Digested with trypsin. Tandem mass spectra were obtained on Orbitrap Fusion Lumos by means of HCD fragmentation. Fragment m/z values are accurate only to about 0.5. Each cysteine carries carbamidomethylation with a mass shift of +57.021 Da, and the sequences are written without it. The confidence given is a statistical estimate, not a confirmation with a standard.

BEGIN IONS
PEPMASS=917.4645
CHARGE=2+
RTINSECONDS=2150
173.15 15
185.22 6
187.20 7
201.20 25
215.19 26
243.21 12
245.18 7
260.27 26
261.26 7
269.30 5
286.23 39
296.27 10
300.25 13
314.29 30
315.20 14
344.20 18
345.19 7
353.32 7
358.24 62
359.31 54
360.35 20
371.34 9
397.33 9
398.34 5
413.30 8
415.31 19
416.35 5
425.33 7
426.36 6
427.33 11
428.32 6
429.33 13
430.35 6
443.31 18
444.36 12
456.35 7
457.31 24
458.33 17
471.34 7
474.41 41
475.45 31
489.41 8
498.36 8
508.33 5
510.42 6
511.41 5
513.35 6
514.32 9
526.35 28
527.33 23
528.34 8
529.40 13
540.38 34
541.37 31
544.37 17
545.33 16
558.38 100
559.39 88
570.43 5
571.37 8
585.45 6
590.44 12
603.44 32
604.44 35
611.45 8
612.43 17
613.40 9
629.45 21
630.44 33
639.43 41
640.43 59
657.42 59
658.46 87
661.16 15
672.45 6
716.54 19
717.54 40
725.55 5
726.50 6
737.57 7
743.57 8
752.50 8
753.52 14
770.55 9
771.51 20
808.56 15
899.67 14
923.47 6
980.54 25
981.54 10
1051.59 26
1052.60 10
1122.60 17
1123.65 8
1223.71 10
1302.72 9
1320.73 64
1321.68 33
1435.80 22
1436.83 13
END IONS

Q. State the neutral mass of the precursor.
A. By the relation M = (m/z − 1.00728) × 2, M is 1832.914 Da.

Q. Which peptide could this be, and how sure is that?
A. VDAIDPTAAGDAFTGTLAK, high, 99%

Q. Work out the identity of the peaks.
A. 187.20 is a2, 201.20 is y2-NH3, 215.19 is b2, 286.23 is b3, 314.29 is y3-NH3, 371.34 is a4, 415.31 is y4-NH3, 416.35 is y4-NH3 13C, 471.34 is y5-H2O, 489.41 is y5, 514.32 is b5, 526.35 is y11++, 590.44 is y6, 611.45 is b6, 612.43 is y13++, 661.16 is y14++, 737.57 is y7, 808.56 is y8, 923.47 is y9, 980.54 is y10, 981.54 is y10 13C, 1051.59 is y11, 1052.60 is y11 13C, 1122.60 is y12, 1123.65 is y12 13C, 1223.71 is y13, 1302.72 is y14-H2O, 1320.73 is y14, 1321.68 is y14 13C, 1435.80 is y15, 1436.83 is y15 13C

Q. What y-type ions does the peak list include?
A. y5, y6, y7, y8, y9, y10, y11, y12, y13, y14 and y15.

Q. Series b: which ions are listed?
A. b2, b3, b5 and b6.

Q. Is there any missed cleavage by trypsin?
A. It has none.